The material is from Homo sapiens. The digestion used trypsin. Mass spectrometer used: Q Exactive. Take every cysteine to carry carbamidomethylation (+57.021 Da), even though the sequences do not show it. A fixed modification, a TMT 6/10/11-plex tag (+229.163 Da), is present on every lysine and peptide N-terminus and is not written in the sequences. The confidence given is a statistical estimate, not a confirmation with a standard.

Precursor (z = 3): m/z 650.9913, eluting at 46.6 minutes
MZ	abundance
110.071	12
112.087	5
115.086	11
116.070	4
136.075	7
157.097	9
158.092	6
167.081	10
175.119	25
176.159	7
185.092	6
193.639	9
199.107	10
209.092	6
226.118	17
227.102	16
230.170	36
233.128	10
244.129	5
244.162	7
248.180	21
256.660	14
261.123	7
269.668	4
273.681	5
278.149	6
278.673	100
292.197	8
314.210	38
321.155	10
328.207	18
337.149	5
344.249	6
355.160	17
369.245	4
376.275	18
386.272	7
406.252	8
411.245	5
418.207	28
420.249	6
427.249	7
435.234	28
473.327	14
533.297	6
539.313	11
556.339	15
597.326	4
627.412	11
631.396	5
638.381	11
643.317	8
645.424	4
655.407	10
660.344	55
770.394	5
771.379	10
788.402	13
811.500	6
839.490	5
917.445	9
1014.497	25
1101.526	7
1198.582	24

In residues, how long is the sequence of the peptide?
A total of 14 residues.

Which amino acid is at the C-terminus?
Arginine, symbol R.

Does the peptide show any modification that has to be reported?
Yes, this peptide carries phosphorylation on S3.

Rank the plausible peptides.
RTS(+79.97)VPSPEQPQPYR
Confidence: 95%
Other candidates: -

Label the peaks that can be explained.
imm. R-NH3 at 112.087, imm. Y at 136.075, internal PS-CO at 157.097, y1-NH3 at 158.092, internal PS-H2O at 167.081, y1 at 175.119, internal PS at 185.092, b1 2+ at 193.639, internal PE-CO at 199.107, internal PE-H2O at 209.092, internal QP at 226.118, internal PE at 227.102, intact tag at 230.170, internal PY-CO at 233.128, b2 2+ at 244.162, internal PY at 261.123, b3-H3PO4 2+ at 278.673, y2-NH3 at 321.155, b4-H3PO4 2+ at 328.207, internal PEQ-H2O at 337.149, internal PEQ at 355.160, b1 at 386.272, y3-NH3 at 418.207, b6-H3PO4 2+ at 420.249, y3 at 435.234, b8-H3PO4 2+ at 533.297, b3-H3PO4 at 556.339, b9-H3PO4 2+ at 597.326, y5-NH3 at 643.317, b4-H3PO4 at 655.407, y5 at 660.344, y6-NH3 at 771.379, y6 at 788.402, b6-H3PO4 at 839.490, y7 at 917.445, y8 at 1014.497, y9 at 1101.526, y10 at 1198.582

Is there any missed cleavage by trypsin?
1; cleavage was missed after R1.

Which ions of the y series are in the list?
y1, y3, y5, y6, y7, y8, y9 and y10.

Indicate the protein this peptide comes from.
DENN domain-containing protein 1A (DENND1A, Q8TEH3), residues 518 to 531.

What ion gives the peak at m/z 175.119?
The signal at m/z 175.119 corresponds to y1, namely the last residue (R), charge 1+.